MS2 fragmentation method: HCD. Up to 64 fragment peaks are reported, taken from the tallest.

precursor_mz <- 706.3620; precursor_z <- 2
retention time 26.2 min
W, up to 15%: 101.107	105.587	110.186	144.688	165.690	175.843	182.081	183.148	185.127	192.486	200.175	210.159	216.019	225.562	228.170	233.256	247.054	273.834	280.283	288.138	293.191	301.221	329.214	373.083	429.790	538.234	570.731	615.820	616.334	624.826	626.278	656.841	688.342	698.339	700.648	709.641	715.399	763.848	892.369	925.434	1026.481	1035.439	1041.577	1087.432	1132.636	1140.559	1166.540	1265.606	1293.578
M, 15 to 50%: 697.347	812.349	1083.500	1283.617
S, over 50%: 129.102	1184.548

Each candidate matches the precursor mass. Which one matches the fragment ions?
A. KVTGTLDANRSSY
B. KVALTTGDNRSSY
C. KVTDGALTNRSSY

A, namely KVTGTLDANRSSY.

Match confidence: very strong
Marked peaks:
mz,ion
182.081,y1
812.349,y7
925.434,y8
1026.481,y9
1083.500,y10
1184.548,y11
1283.617,y12
228.170,b2
329.214,b3
715.399,b7
615.820,b12^2
1166.540,y11-H2O
1265.606,y12-H2O
210.159,b2-H2O
101.107,a1
200.175,a2
301.221,a3